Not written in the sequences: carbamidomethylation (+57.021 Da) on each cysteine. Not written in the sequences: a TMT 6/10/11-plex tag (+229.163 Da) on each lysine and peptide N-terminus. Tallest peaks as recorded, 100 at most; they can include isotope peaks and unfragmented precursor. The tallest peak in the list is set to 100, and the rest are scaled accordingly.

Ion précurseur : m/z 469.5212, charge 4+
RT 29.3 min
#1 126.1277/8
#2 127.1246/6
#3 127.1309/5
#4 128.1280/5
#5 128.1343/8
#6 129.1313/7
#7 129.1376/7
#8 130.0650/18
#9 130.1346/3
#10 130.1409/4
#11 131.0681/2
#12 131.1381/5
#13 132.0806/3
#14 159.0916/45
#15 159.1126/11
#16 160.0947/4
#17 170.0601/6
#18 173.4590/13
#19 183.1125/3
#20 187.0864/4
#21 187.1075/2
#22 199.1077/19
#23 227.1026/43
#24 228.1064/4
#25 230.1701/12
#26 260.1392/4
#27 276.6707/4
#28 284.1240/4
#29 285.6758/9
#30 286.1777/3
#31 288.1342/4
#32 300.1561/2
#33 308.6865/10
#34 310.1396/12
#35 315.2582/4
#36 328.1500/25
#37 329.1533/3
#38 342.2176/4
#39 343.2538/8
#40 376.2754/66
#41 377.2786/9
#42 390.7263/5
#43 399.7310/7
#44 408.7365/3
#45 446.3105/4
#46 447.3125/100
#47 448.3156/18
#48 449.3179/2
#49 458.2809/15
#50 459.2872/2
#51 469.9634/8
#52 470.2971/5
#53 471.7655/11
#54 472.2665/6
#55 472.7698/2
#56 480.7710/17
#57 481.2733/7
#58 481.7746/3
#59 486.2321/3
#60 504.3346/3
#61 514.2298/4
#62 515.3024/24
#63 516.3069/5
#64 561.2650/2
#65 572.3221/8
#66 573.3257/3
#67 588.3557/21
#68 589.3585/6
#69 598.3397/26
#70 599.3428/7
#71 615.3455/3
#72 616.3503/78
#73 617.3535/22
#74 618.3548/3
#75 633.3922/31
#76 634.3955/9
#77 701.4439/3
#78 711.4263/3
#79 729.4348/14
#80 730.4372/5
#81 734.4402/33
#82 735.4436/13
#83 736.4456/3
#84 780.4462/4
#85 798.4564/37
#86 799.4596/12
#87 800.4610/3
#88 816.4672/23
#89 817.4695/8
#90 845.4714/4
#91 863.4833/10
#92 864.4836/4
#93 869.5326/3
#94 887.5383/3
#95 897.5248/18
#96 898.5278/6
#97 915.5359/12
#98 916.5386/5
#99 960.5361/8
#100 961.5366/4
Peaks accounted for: y1 376.28, y2 447.31, y3 633.39, y4 734.44, y5 863.48, y6 960.54, y6 2+ 480.77, b1 343.25, b2 458.28, b3 515.30, b4 616.35, b5 729.43, b6 816.47, b7 915.54, y3-NH3 2+ 308.69, y5-H2O 845.47, y6-H2O 2+ 471.77, b4-H2O 598.34, b5-H2O 711.43, b6-H2O 798.46, b7-H2O 897.52, a1 315.26, a4 588.36, a5 701.44, a7 887.54, int SV-CO 159.11, int SV 187.11, int PE-CO 199.11, int PE 227.10, int TW-CO 260.14, int TW 288.13, int PET-H2O 310.14, int PET 328.15, int PETW 514.23, immonium W 159.09, whole tag 230.17, reporter 126.13, reporter 127.12, reporter 127.13, reporter 128.13, reporter 128.13, reporter 129.13, reporter 129.14, reporter 130.13, reporter 130.14, reporter 131.14, immonium W iso1 160.09, int PE iso1 228.11, int PET iso1 329.15, y1 iso1 377.28, y2 iso1 448.32, y2 iso2 449.32, b2 iso1 459.29, y6-H2O 2+ iso1 472.27, y6-H2O 2+ iso2 472.77, y6 2+ iso1 481.27, y6 2+ iso2 481.77, b3 iso1 516.31, a4 iso1 589.36, b4-H2O iso1 599.34, b4 iso1 617.35, b4 iso2 618.35, y3 iso1 634.40, b5 iso1 730.44, y4 iso1 735.44, y4 iso2 736.45, b6-H2O iso1 799.46, b6-H2O iso2 800.46, b6 iso1 817.47, y5 iso1 864.48, b7-H2O iso1 898.53, b7 iso1 916.54, y6 iso1 961.54
Putative peptide: IDGTISVPETWAK (almost certain)
Modified residues: only the fixed ones
Chemical formula: C80[13C]8H141N17[15N]2O25
Protein: Tektin-5 (TEKT5, Q96M29)
Protein's organism: Homo sapiens
Precursor neutral mass: 1874.056 Da
Order taken from the database: none

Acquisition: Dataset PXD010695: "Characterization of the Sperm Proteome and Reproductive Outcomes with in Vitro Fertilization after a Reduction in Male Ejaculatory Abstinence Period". The sample was taken from Homo sapiens. The sample: material: sperm from semen; clinical group: normal. Digestion of the proteins employed trypsin. The fragmentation method was HCD, and the measurements were made on Orbitrap Fusion.